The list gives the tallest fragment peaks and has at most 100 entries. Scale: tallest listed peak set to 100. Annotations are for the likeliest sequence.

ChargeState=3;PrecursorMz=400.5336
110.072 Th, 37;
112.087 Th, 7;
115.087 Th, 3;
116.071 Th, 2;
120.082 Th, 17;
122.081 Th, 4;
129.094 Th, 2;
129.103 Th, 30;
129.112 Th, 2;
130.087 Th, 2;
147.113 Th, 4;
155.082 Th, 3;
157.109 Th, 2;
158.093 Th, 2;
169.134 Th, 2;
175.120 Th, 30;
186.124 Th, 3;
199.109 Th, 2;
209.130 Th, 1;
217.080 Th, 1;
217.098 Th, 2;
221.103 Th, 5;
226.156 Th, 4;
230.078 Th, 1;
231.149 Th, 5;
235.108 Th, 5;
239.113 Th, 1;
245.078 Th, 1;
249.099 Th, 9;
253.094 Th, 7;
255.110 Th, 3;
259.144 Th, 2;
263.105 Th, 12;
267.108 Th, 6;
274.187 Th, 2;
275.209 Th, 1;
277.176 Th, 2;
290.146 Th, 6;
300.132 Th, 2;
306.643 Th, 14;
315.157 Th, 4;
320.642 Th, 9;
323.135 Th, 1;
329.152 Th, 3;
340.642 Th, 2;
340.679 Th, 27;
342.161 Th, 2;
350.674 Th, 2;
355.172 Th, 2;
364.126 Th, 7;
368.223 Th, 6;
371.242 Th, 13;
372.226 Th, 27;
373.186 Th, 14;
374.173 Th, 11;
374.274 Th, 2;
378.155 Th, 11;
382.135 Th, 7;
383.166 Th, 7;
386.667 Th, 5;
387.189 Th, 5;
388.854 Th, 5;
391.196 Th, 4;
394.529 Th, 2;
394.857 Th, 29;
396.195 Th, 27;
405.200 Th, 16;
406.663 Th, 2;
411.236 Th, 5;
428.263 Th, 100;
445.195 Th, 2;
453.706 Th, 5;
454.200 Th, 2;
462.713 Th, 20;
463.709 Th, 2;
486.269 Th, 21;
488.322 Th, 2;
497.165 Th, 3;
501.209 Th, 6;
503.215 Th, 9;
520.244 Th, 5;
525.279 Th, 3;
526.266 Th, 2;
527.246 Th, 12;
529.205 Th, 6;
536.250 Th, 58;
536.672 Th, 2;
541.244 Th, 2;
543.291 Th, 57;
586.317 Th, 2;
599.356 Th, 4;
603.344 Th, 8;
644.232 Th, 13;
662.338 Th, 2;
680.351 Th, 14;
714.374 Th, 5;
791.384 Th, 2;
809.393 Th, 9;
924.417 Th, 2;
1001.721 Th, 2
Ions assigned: y(1) +R at 175.120, y(2) +V at 274.187, y(3) +P at 371.242, y(3)++ at 186.124, y(4) +G at 428.263, y(5) +D at 543.291, y(6) +H at 680.351, y(6)++ at 340.679, y(7) +E at 809.393, y(7)++ at 405.200, y(8) +D at 924.417, y(8)++ at 462.713, y(9)++ +F at 536.250, b(3) +KFD at 391.196, b(4) +E at 520.244, b(5)++ +H at 329.152, b(6)++ +D at 386.667, b(8)++ +GP at 463.709, y(1)-H2O at 157.109, y(1)-NH3 at 158.093, y(4)-NH3 at 411.236, y(5)-H2O at 525.279, y(5)-NH3 at 526.266, y(6)-H2O at 662.338, y(7)-H2O at 791.384, y(7)-H2O++ at 396.195, y(8)-H2O++ at 453.706, y(8)-NH3++ at 454.200, y(9)-H2O++ at 527.246, b(2)-NH3 at 259.144, b(3)-H2O at 373.186, b(3)-NH3 at 374.173, b(4)-NH3 at 503.215, b(5)-NH3++ at 320.642, b(6)-NH3++ at 378.155, b(7)-NH3++ at 406.663, precursor-H2O+++ at 394.529, precursor-NH3+++ at 394.857, int. GP at 155.082, int. FD-CO at 235.108, int. EH-CO at 239.113, int. DE at 245.078, int. EH-H2O at 249.099, int. HD at 253.094, int. FD at 263.105, int. EH at 267.108, int. DEH-H2O at 364.126, int. DEH at 382.135, int. DEHD at 497.165, int. FDEH at 529.205, imm. H at 110.072, imm. R-NH3 at 112.087, imm. F at 120.082
First choice: KFDEHDGPVR
Chance of being right: 0.99
Modifications: none
Formula: C52H78N16O17
Calculated mass: 1198.5731 Da
Bonds covered: 9 of 9
Source protein: Coatomer subunit alpha (COPA, P53621)
Location: 46-55
Species: Homo sapiens
Residues whose order the peaks leave open: none

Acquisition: The sample was taken from Homo sapiens. MS/MS fragmentation: HCD.